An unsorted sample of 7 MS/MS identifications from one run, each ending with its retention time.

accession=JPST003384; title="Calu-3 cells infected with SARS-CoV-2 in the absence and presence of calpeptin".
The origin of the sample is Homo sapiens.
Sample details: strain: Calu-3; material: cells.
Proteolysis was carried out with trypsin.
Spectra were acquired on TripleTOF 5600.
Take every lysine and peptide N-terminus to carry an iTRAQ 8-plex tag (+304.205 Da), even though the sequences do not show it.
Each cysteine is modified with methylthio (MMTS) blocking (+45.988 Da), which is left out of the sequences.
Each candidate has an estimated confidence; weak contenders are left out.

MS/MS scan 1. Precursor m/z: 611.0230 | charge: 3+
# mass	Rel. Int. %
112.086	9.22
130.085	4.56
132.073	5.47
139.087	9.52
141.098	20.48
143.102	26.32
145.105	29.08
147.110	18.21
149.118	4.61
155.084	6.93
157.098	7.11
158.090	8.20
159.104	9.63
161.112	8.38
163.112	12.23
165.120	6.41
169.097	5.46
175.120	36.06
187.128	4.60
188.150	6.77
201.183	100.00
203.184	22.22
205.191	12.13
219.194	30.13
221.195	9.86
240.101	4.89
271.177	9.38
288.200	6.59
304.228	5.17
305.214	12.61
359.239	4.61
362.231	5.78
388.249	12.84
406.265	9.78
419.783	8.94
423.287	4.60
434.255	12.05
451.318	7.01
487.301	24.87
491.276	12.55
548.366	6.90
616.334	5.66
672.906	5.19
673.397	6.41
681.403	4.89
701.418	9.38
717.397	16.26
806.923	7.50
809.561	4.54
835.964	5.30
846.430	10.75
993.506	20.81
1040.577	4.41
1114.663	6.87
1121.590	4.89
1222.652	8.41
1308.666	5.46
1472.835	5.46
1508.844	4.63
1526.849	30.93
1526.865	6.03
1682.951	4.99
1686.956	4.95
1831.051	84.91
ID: TKFETEQALR (confidence 0.99)
Assignments:
112.086  imm R-NH3
158.090  y1-NH3
175.120  y1
271.177  y2-NH3
288.200  y2
305.214  intact tag
359.239  y3
406.265  b1
419.783  b2++
487.301  y4
616.334  y5
717.397  y6
846.430  y7
993.506  y8
1114.663  b4
1472.835  b7
1526.849  b8-NH3
1831.051  prec
RT: 33.1 min

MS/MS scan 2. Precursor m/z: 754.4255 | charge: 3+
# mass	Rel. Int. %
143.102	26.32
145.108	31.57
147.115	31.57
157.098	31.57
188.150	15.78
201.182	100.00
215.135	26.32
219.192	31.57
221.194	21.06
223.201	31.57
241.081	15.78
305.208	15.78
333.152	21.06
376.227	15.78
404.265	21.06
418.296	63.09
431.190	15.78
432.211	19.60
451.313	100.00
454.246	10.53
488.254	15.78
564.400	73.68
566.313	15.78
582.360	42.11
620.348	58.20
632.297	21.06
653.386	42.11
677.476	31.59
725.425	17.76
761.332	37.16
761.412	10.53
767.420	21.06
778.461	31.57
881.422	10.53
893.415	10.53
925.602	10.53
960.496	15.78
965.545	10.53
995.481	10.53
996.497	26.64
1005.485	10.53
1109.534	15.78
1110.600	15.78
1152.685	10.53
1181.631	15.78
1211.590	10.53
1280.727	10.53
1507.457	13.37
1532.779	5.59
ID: LSDFNDITNM[Oxidation]LLLK (confidence 0.99)
Assignments:
305.208  intact tag
418.296  b1
451.313  y1
564.400  y2
620.348  b3
677.476  y3
767.420  b4
996.497  b6
1152.685  y7
RT: 60.9 min

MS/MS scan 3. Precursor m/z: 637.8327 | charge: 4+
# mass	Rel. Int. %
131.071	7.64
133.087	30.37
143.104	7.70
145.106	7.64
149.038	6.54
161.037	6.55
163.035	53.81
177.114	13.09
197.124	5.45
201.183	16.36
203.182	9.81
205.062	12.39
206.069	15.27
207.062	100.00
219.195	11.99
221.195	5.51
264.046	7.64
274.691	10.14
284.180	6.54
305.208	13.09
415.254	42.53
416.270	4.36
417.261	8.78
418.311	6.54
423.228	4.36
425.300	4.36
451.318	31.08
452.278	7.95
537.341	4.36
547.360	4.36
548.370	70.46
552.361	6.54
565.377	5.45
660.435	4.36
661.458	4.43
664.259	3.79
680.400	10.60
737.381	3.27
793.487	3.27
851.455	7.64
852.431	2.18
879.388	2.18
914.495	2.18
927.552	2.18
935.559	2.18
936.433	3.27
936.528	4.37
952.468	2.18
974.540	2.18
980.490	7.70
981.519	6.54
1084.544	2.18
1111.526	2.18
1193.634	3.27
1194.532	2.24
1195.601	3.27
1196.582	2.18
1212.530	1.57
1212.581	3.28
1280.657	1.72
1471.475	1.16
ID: FLDGNEMTLADCNLLPK (confidence 0.99)
Assignments:
274.691  y2++
451.318  y1
452.278  b1
547.360  b2-H2O
548.370  y2
661.458  y3
680.400  b3
851.455  b5
980.490  b6
1111.526  b7
1212.581  b8
RT: 62.3 min

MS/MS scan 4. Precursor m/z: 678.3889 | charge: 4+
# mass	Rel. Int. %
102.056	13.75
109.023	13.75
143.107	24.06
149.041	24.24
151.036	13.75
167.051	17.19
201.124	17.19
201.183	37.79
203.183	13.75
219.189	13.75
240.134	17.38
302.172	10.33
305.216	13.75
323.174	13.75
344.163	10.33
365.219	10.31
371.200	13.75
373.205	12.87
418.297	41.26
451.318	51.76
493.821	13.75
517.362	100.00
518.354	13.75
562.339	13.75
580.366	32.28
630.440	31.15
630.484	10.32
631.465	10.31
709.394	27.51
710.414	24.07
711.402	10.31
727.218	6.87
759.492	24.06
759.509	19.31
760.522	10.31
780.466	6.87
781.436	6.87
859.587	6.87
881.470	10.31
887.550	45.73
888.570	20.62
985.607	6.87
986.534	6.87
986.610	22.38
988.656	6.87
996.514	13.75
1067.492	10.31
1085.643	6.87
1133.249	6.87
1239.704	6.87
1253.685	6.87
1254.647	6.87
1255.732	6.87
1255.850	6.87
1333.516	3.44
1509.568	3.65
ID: LVLEQVVTSIASVADTAEEK (confidence 0.99)
Assignments:
102.056  imm E
201.124  VT internal
302.172  TSI internal
373.205  TSIA internal
418.297  b1
451.318  y1
517.362  b2
580.366  y2
630.440  b3
709.394  y3
759.492  b4
887.550  b5
986.610  b6
996.514  y6
1255.732  b9-H2O
RT: 72.7 min

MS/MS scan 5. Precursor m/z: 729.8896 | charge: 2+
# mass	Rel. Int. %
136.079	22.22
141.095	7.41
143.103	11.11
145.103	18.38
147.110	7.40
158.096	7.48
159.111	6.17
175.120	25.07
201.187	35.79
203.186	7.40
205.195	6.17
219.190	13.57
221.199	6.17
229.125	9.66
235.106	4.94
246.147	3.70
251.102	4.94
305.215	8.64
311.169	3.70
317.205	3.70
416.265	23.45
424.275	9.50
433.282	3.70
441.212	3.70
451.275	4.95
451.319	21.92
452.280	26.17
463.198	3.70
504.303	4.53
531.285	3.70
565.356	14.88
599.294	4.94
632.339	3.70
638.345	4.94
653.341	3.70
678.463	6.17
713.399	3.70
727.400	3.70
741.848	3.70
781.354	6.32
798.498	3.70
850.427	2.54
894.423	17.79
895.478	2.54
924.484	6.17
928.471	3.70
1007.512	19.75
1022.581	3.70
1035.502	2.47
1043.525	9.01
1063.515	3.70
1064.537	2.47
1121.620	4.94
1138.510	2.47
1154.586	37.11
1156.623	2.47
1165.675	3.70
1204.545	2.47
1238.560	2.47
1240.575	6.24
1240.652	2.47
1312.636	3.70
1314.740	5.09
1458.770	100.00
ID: FLICTDVAAR (confidence 0.99)
Assignments:
175.120  y1
229.125  y2-NH3
305.215  intact tag
416.265  y4
452.280  b1
531.285  y5
565.356  b2
632.339  y6
894.423  y8
1007.512  y9
1043.525  b6
RT: 56.3 min

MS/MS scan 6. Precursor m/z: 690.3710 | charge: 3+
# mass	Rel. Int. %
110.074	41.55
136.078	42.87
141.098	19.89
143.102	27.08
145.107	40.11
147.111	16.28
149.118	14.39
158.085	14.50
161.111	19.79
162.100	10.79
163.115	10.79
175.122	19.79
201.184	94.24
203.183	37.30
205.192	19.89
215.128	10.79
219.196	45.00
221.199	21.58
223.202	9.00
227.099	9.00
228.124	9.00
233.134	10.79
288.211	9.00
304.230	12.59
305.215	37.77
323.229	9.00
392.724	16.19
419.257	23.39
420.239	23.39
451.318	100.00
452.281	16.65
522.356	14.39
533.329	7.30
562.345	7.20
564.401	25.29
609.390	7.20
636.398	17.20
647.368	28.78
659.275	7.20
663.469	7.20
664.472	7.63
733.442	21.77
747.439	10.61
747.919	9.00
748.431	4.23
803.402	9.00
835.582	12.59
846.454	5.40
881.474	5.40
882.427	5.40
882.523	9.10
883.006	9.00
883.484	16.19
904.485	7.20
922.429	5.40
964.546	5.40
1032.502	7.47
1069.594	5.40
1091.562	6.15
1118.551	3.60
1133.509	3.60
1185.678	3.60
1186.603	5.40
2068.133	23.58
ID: DLNHVCVISETGK (confidence 0.99)
Assignments:
110.074  imm H
305.215  intact tag
420.239  b1
451.318  y1
533.329  b2
609.390  y3
647.368  b3
883.484  b5
1032.502  b6
1186.603  y8
RT: 42.5 min

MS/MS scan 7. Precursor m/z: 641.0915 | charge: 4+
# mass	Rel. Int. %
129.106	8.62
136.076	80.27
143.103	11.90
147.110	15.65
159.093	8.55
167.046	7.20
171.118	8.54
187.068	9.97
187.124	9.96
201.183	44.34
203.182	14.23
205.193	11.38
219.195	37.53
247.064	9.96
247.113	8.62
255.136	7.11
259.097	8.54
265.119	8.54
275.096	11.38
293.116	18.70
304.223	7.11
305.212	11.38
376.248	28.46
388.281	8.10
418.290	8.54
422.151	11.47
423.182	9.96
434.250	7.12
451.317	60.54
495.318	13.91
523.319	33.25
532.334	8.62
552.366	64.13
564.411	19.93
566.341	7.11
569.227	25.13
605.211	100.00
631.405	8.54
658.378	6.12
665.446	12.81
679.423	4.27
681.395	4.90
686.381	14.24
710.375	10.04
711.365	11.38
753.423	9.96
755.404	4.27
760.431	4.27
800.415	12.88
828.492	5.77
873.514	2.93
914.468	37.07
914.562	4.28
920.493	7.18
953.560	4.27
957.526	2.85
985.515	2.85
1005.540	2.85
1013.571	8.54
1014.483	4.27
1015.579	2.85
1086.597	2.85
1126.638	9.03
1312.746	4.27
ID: AFYNNVLGEYEEYITK (confidence 0.99)
Assignments:
136.076  imm Y
305.212  intact tag
376.248  b1
451.317  y1
495.318  a2
523.319  b2
552.366  y2
658.378  a3
665.446  y3
686.381  b3
800.415  b4
914.468  b5
1086.597  y6
1126.638  b7
RT: 59.2 min